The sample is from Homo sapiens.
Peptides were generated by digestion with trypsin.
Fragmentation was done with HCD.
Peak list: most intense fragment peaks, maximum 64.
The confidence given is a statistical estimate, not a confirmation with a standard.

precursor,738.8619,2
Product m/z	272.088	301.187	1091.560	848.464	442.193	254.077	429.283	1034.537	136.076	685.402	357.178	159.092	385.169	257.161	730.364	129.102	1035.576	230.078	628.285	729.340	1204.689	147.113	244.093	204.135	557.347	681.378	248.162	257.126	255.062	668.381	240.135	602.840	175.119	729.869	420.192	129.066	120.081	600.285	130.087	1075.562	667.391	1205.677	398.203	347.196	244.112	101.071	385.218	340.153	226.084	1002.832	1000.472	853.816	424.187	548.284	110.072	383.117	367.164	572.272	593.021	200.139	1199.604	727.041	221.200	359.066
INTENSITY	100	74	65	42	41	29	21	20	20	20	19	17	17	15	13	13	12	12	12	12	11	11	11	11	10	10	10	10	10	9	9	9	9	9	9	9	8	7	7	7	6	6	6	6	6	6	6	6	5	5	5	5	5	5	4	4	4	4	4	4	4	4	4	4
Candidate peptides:
1. (+43.01)-NDLGWYQQKPGK (prob. 99%)
Mods: carbamylation on the N-terminus | Molecular formula: C66H97N19O20 | Bonds covered: 9 of 11 | Precursor neutral mass: 1475.709 Da | Order not fixed by the main ion series: N1-L3
Assigned peaks: {"Q immonium": 101.071, "y1-H2O+": 129.102, "y1-NH3+": 130.087, "Y immonium": 136.076, "y1+": 147.113, "W immonium": 159.092, "y2+": 204.135, "int. QQ": 257.126, "int. QK": 257.161, "y3+": 301.187, "int. QQK": 385.218, "int. YQQ": 420.192, "y4+": 429.283, "int. YQQK": 548.284, "y5+": 557.347, "y6-NH3+": 668.381, "y6+": 685.402, "prec-H2O++": 729.869, "prec-NH3++": 730.364, "y7+": 848.464, "y8+": 1034.537, "y9+": 1091.560}